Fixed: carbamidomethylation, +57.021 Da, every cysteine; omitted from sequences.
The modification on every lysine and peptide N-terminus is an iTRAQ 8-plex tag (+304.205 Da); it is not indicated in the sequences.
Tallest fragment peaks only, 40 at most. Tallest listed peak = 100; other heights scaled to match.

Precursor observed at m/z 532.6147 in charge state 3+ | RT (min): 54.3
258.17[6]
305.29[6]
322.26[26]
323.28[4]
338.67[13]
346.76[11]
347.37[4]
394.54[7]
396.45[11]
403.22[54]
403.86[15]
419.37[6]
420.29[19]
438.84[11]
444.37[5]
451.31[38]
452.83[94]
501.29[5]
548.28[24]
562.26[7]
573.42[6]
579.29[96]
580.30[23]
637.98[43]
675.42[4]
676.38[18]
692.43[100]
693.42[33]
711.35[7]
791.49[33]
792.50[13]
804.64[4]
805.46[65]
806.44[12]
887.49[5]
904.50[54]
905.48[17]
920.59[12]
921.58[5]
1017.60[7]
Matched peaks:
y2-NH3+ 305.29
y2+ 322.26
b3++ or y5-NH3++ 338.67
y5++ 346.76
y6++ 396.45
b4++ 403.22
b1+ 420.29
y3+ 451.31
b5++ 452.83
b2+ 548.28
y4-NH3+ 562.26
b7++ 573.42
y4+ 579.29
y4+ iso1 580.30
b8++ 637.98
y5-NH3+ 675.42
b3+ 676.38
y5+ 692.43
y5+ iso1 693.42
b9++ 711.35
y6+ 791.49
y6+ iso1 792.50
b4+ 805.46
b4+ iso1 806.44
b5-NH3+ 887.49
b5+ 904.50
b5+ iso1 905.48
y7+ 920.59
y7+ iso1 921.58
b6+ 1017.60
Proposed peptide: DQQEVIQEFR, near certain, 99%
Calculated monoisotopic mass: 1594.8258 Da; Matched intensity: 93%; Cleavages seen: 9 of 9; Measured neutral mass: 1594.822 Da; Order not fixed by the main ion series: none

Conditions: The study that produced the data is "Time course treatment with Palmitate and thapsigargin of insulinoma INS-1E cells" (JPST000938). Sample organism: Rattus rattus. Rat INS-1E insulinoma cells were treated with palmitate or thapsigargin over a time course (0, 4, 16, 24 h) in biological duplicate, each set labelled with iTRAQ 8-plex. The study maps the beta-cell proteome response to lipotoxicity and ER stress. Sample conditions: material: INS-1E insulinoma cells; strain: INS-1E. Cleavage enzyme: trypsin. Tandem mass spectra were obtained on LTQ Orbitrap Velos by means of CID fragmentation. The fragment scans are low resolution (about ±0.5 m/z).